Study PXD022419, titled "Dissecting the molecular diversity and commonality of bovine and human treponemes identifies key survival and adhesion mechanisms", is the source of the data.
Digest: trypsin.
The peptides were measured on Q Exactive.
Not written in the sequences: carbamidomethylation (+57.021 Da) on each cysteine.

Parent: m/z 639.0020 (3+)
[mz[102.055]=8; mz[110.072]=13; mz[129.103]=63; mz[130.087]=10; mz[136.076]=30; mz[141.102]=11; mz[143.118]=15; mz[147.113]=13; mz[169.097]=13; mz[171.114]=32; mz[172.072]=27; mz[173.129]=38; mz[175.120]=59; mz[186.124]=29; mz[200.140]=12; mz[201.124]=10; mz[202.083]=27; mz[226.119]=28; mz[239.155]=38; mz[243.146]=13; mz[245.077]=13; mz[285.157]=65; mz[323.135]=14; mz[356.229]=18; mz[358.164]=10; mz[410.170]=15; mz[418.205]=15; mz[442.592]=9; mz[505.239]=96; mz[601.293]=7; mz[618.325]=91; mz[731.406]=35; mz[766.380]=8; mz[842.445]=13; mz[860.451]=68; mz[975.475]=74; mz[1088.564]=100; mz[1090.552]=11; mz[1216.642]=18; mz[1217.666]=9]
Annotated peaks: 175.120 is y1 | 418.205 is y3 | 505.239 is y4 | 618.325 is y5 | 731.406 is y6 | 860.451 is y7 | 975.475 is y8 | 1088.564 is y9 | 171.114 is b2 | 285.157 is b3 | 601.293 is y5-NH3 | 842.445 is y7-H2O | 143.118 is a2 | 172.072 is GN internal | 173.129 is LS-CO internal | 201.124 is LS internal | 202.083 is SN internal | 243.146 is NK internal | 245.077 is DE internal | 356.229 is NKL internal | 358.164 is LDE internal | 102.055 is E immonium
ID: LGNVSNNKLDELLSNER
ID confidence: secure
Explained intensity: 71% | Observed mass: 1913.984 Da